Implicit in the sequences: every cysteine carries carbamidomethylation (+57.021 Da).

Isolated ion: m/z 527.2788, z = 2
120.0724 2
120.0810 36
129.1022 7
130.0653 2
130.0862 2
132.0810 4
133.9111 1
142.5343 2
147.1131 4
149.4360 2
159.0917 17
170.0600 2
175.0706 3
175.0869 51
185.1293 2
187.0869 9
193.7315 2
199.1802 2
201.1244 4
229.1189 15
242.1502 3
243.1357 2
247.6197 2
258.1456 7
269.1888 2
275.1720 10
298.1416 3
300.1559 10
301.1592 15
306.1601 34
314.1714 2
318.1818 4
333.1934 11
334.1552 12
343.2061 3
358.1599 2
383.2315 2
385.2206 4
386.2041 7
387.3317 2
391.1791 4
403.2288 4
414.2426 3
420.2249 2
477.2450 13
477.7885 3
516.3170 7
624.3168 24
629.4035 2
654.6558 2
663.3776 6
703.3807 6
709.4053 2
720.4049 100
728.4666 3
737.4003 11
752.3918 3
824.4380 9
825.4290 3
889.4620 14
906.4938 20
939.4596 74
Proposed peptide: FWGFLQQK
Estimated probability: 99%
Not ruled out: nothing close
Modified residues: none
Formula: C53H72N12O11
Precursor mass error: -1.2 ppm
Marked peaks:
120.0724 2 ?
120.0810 36 immonium F
129.1022 7 y1-H2O
130.0653 2 ?
130.0862 2 y1-NH3
132.0810 4 ?
133.9111 1 ?
142.5343 2 ?
147.1131 4 y1
149.4360 2 ?
159.0917 17 immonium W
170.0600 2 ?
175.0706 3 ?
175.0869 51 ?
185.1293 2 ?
187.0869 9 ?
193.7315 2 ?
199.1802 2 ?
201.1244 4 ?
229.1189 15 ?
242.1502 3 LQ internal
243.1357 2 ?
247.6197 2 ?
258.1456 7 y2-NH3
269.1888 2 ?
275.1720 10 y2
298.1416 3 ?
300.1559 10 ?
301.1592 15 ?
306.1601 34 a2
314.1714 2 ?
318.1818 4 GFL internal
333.1934 11 ?
334.1552 12 b2
343.2061 3 ?
358.1599 2 ?
383.2315 2 ?
385.2206 4 y3-H2O
386.2041 7 y3-NH3
387.3317 2 ?
391.1791 4 b3
403.2288 4 y3
414.2426 3 ?
420.2249 2 ?
477.2450 13 ?
477.7885 3 ?
516.3170 7 y4
624.3168 24 ?
629.4035 2 ?
654.6558 2 ?
663.3776 6 y5
703.3807 6 y6-NH3
709.4053 2 ?
720.4049 100 y6
728.4666 3 ?
737.4003 11 ?
752.3918 3 ?
824.4380 9 ?
825.4290 3 ?
889.4620 14 y7-NH3
906.4938 20 y7
939.4596 74 ?

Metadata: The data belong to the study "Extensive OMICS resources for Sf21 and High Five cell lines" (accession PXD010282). Species in the dataset: Spodoptera frugiperda and Trichoplusia ni. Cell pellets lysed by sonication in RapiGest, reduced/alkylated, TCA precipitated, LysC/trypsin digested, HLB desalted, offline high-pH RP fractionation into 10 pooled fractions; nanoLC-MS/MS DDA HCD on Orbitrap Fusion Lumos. Sample conditions: strain: High Five; material: cells; extract: tryptic peptides, high pH reversed-phase prefractionated; method: MaxQuant Andromeda peak list, HCD FTMS. Cleaved with trypsin. The peak lists were processed by MaxQuant, which moves fragments of known charge to their 1+ m/z.